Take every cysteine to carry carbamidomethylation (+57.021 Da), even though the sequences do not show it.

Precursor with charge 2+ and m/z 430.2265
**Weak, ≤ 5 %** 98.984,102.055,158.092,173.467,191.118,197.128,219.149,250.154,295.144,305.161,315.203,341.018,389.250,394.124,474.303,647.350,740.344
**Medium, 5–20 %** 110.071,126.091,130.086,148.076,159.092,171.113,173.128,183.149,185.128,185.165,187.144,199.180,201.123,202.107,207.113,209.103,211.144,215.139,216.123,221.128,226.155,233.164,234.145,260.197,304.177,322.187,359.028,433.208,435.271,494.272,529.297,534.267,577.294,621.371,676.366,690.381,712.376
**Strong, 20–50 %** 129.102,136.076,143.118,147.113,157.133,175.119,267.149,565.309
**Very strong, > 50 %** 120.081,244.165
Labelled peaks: y1 +R at 175.119, y2 +F at 322.187, y4 +TA at 494.272, y5 +A at 565.309, y6 +F at 712.376, b2 +FF at 295.144, y1-17 at 158.092, y2-18 at 304.177, y2-17 at 305.161, a2 at 267.149, immonium F at 120.081
Proposed peptides:
1. FFATAFR, 99%
Theoretical neutral mass: 858.4388 Da
Precursor error: -0.4 ppm
Explained intensity: 29%
Cleavages seen: 5 of 6
Precursor neutral mass: 858.438 Da
Stretches of unproven order: T4-A5

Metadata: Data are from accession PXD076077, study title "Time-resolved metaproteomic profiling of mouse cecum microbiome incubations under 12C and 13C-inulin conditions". Enzyme used for proteolysis: trypsin. Mass spectrometer Orbitrap Fusion, fragmentation HCD.